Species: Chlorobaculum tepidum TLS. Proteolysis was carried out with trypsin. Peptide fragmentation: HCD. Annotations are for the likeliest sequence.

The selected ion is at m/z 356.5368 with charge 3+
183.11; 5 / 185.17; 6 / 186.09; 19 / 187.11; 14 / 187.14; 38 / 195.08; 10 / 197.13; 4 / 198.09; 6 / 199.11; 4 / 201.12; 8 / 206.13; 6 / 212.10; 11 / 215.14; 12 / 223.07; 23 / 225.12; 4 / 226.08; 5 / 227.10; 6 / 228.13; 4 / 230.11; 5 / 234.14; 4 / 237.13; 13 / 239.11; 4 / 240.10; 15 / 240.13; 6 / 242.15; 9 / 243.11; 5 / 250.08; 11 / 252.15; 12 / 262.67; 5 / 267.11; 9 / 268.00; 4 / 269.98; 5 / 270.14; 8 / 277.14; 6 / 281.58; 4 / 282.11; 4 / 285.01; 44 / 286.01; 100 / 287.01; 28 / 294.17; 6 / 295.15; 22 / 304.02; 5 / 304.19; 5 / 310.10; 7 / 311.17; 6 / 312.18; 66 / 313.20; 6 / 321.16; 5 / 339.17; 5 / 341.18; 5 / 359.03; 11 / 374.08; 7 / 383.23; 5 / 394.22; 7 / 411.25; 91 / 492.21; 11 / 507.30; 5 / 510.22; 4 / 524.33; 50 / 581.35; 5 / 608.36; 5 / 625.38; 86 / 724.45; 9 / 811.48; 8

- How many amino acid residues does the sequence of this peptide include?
  10 residues long.

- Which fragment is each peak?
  {"183.11": "int. VT-H2O", "186.09": "b(2)", "187.11": "int. SV", "187.14": "int. TL-CO", "197.13": "int. TL-H2O", "201.12": "int. VT", "206.13": "y(3)(2+)", "212.10": "int. AAS-H2O", "215.14": "int. TL", "230.11": "int. AAS", "237.13": "int. VH", "239.11": "b(3)-H2O", "240.10": "b(3)-NH3", "262.67": "y(4)(2+)", "294.17": "y(2)-H2O", "295.15": "y(2)-NH3", "304.19": "y(5)-H2O(2+)", "312.18": "y(2)", "313.20": "y(5)(2+)", "394.22": "y(3)-NH3", "411.25": "y(3)", "507.30": "y(4)-NH3", "524.33": "y(4)", "608.36": "y(5)-NH3", "625.38": "y(5)", "724.45": "y(6)", "811.48": "y(7)"}

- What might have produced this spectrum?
  1. NAASVTLVHR	almost certain, 99%

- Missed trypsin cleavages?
  Count: 0.

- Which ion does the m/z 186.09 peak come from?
  The m/z 186.09 peak is b(2), meaning the first 2 residues (NA), charge 1+.

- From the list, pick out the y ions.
  y2, y3, y4, y5, y6 and y7.

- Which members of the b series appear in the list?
  b2.